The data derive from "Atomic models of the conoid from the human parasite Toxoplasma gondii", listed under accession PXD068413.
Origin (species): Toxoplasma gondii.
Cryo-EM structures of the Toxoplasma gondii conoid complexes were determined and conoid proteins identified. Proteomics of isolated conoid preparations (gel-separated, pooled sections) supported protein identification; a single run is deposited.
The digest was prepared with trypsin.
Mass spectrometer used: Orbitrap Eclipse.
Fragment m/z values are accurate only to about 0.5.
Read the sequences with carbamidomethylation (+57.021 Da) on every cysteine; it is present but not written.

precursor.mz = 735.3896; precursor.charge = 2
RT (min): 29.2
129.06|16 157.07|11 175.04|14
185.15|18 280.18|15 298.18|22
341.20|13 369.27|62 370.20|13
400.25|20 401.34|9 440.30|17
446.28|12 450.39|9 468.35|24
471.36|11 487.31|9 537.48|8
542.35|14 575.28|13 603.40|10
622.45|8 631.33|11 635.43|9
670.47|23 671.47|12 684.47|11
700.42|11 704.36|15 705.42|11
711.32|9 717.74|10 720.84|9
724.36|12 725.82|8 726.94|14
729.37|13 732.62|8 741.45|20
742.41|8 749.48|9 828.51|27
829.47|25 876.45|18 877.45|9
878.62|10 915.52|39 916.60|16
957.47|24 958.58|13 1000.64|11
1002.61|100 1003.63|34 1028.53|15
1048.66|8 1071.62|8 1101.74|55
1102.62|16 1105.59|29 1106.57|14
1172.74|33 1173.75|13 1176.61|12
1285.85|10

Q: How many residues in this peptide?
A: 16 residues.

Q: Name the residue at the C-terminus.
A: R = arginine.

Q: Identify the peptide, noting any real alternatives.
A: SPLAVSSSAGAAAPQR, near certain, 99%

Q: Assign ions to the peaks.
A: 157.07: a2 or y1-18, 175.04: y1, 185.15: b2, 280.18: b3-18, 298.18: b3, 341.20: a4, 369.27: b4, 370.20: b4 isotope, 400.25: y3, 440.30: a5, 450.39: b5-18, 468.35: b5, 471.36: y4, 542.35: y5, 670.47: y7, 671.47: y7 isotope, 729.37: b8, 741.45: y8, 742.41: y8 isotope, 828.51: y9, 915.52: y10, 916.60: y10 isotope, 1002.61: y11, 1003.63: y11 isotope, 1101.74: y12, 1102.62: y12 isotope, 1172.74: y13, 1173.75: y13 isotope, 1285.85: y14